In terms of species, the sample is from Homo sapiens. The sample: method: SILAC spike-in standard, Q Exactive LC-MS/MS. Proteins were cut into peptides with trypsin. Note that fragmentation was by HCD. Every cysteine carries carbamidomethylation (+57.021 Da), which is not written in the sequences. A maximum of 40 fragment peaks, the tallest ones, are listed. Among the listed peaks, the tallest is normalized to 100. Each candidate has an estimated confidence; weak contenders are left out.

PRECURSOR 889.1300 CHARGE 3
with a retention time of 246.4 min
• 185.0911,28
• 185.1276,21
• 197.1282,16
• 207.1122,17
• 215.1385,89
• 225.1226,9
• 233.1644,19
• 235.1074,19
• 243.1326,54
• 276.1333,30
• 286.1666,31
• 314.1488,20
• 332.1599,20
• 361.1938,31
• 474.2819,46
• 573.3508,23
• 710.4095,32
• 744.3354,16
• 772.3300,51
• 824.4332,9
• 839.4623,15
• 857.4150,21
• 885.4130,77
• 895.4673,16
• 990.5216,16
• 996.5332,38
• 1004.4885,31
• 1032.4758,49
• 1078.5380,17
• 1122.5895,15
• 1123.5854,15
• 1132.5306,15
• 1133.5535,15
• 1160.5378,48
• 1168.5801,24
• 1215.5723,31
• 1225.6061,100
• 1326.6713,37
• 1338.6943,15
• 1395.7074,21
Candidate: ELFSPLHALNFGIGGDGTQHVLWR selected as M+1, 90%
Modifications: none
Chemical formula: C123H182N34O33
Bonds covered: 13 of 23
From protein: Platelet-activating factor acetylhydrolase IB subunit alpha1 (PAFAH1B3, Q15102)
Location: 60-83
Precursor neutral mass: 2664.368 Da (M+1 peak)
Order not shown by the fragments: E1-L2, F3-H7, L9-N10, G15-D16, G17-Q19, W23-R24
Peak assignments:
• 185.0911,28 "internal-SP"
• 185.1276,21 "internal-AL"
• 197.1282,16 "none"
• 207.1122,17 "internal-FS-CO"
• 215.1385,89 "a2"
• 225.1226,9 "b2-H2O"
• 233.1644,19 "none"
• 235.1074,19 "internal-FS"
• 243.1326,54 "b2"
• 276.1333,30 "none"
• 286.1666,31 "none"
• 314.1488,20 "internal-FSP-H2O"
• 332.1599,20 "internal-FSP"
• 361.1938,31 "y2"
• 474.2819,46 "y3"
• 573.3508,23 "y4"
• 710.4095,32 "y5"
• 744.3354,16 "none"
• 772.3300,51 "none"
• 824.4332,9 "b7"
• 839.4623,15 "none"
• 857.4150,21 "none"
• 885.4130,77 "none"
• 895.4673,16 "b8"
• 990.5216,16 "none"
• 996.5332,38 "y8"
• 1004.4885,31 "none"
• 1032.4758,49 "none"
• 1078.5380,17 "none"
• 1122.5895,15 "b10"
• 1123.5854,15 "b10 iso1"
• 1132.5306,15 "none"
• 1133.5535,15 "none"
• 1160.5378,48 "none"
• 1168.5801,24 "y10"
• 1215.5723,31 "none"
• 1225.6061,100 "y11"
• 1326.6713,37 "b12"
• 1338.6943,15 "y12"
• 1395.7074,21 "y13"